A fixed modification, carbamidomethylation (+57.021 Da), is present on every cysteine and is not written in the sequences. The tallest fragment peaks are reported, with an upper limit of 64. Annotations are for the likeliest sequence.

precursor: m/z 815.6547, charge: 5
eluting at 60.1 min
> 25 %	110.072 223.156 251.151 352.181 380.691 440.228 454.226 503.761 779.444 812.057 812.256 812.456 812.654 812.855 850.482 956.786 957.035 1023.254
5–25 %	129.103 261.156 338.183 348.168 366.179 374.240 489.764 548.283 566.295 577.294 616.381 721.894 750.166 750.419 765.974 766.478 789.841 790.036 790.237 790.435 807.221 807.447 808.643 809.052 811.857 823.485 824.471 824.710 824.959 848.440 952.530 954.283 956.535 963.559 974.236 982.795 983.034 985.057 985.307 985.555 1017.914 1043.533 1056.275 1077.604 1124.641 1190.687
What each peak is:
110.07 imm H
129.10 y1-H2O
223.16 a2
251.15 b2
261.16 y2
338.18 a3
348.17 b3-H2O
352.18 b6^2
366.18 b3
374.24 y3
380.69 b7^2
454.23 b8^2
503.76 b9^2
548.28 b5-H2O
566.30 b5
577.29 b10^2
616.38 y5
765.97 y13^2
766.48 y13^2 M+1
779.44 y6
811.86 precursor-H2O^5
812.06 precursor-NH3^5
812.26 precursor-NH3^5 M+1
812.46 precursor-NH3^5 M+2
812.65 precursor-NH3^5 M+3
823.49 y14^2
848.44 b22^3
850.48 y7
963.56 y8
974.24 y25^3
1023.25 y26^3
1043.53 b18^2
1056.28 y27^3
1077.60 y9
1190.69 y10
Sequence: HLDLSHGFVFSLNSRVFETLKDLKVLNLAYNKINK selected as M+1
Confidence in the match: 90%
PTMs: none
Formula: C188H298N50O51
Matched intensity: 67%
Protein match: Toll-like receptor 5 (TLR5, O60602)
Location: 292-326
Protein's organism: Homo sapiens

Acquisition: The material is from Homo sapiens. Protease for the digest: trypsin. Fragmentation: HCD.